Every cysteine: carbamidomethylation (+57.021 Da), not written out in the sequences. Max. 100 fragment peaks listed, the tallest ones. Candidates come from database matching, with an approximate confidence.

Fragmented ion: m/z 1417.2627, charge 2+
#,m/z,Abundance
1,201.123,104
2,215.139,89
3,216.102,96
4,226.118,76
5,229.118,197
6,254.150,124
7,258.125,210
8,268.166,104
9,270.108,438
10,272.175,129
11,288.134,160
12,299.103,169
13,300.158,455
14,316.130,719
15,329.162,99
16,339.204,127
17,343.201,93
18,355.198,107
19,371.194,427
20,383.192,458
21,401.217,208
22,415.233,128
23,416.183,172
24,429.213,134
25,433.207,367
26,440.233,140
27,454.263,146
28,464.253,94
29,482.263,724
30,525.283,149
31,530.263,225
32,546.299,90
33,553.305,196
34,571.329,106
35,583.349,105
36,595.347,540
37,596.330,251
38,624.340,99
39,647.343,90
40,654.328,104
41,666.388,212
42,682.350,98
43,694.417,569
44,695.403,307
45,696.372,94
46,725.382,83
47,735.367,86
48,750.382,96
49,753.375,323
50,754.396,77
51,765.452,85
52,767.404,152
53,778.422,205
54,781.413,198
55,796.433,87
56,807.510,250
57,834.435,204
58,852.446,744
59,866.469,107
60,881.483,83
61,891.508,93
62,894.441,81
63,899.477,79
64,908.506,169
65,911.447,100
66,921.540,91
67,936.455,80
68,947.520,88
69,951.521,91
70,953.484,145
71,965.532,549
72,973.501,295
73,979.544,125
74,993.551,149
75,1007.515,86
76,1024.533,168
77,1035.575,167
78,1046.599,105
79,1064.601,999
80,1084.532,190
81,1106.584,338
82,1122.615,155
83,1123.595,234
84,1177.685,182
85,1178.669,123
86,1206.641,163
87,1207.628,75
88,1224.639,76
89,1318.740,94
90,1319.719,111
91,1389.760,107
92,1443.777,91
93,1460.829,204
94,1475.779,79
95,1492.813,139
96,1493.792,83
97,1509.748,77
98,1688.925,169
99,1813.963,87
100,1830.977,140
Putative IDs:
* GELAPGDLVLVLNNSPVAAWAVTLWEV, probability 99%
Modified residues: none
Chemical formula: C132H205N31O38
Monoisotopic mass: 2832.5062 Da
Error: +1.6 ppm
Matched intensity: 48%
Cleavages seen: 13 of 26
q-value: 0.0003
Protein match: 3-oxoacyl-[acyl-carrier-protein] synthase 3 (fabH1, A0ABY3YY91)
Taxon: Streptomyces rimosus
Residues the ladder does not order: G1-L3, P5-L8, N13-S15, P16-V17, W20-V22, W25-V27
What each peak is: b11 = 1064.601 | b9 = 852.446 | internal PGDLV = 482.263 | b10 = 965.532 | internal PGDLVL = 595.347 | internal PGDL = 383.192 | b3 = 300.158 | internal PGD = 270.108 | b4 = 371.194 | y3 = 433.207 | b8 = 753.375 | internal TLWE = 530.263 | internal TLW = 401.217 | b9-H2O = 834.435 | y2-H2O = 229.118 | b12 = 1177.685 | b17 = 1688.925 | internal PVAAW = 525.283 | b19 = 1830.977 | b15 = 1492.813 | internal LWE = 429.213 | internal LAPG = 339.204 | internal SPVA = 355.198 | b11-H2O = 1046.599 | internal PVA = 268.166 | internal AAW = 329.162 | a4 = 343.201 | y5 = 647.343 | y4 = 546.299 | b10-H2O = 947.520 | b19-NH3 = 1813.963 | b8-H2O = 735.367 | a8 = 725.382 | b15-NH3 = 1475.779 | internal APG = 226.118

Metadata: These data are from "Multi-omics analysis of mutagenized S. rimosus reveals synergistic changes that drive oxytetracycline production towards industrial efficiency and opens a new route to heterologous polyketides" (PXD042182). Species of origin: Streptomyces rimosus subsp. rimosus. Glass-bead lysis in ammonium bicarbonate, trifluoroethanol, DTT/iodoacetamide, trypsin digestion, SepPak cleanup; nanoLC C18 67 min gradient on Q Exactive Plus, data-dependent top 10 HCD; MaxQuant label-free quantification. Conditions of this sample: material: cells. The protein sample was treated with trypsin for digestion. Fragment peaks have been charge-reduced to 1+ wherever their charge could be determined.